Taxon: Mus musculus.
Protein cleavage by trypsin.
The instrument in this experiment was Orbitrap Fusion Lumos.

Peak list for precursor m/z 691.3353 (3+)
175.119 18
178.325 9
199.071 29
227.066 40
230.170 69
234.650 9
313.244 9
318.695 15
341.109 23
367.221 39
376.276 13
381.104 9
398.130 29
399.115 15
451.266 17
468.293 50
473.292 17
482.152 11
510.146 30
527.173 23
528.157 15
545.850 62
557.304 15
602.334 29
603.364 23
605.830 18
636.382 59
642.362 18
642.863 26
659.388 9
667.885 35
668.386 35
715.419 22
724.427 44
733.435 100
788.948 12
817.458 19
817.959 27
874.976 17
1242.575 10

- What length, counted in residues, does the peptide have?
  Number of residues: 16.

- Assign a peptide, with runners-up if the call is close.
  - [+42.0106]-S[+79.9663]DNGELEDK[+229.1629]PPAPPVR	0.99

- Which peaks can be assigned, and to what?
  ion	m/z
y(1)	175.12
y(4)	468.29
y(4) 2+	234.65
y(6)	636.38
y(6) 2+	318.70
y(7)	733.44
y(7) 2+	367.22
y(8) 2+	545.85
y(9) 2+	603.36
y(10) 2+	667.89
y(11) 2+	724.43
y(12) 2+	788.95
y(13) 2+	817.46
y(4)-NH3	451.27
y(11)-H2O 2+	715.42
b(2)-H3PO4	227.07
b(3)-H3PO4	341.11
b(4)-H3PO4	398.13
b(5)-H3PO4	527.17
int DK[+229.1629]	473.29
int EDK[+229.1629]	602.33
cleaved tag	230.17
y(10) 2+ isotope	668.39
y(13) 2+ isotope	817.96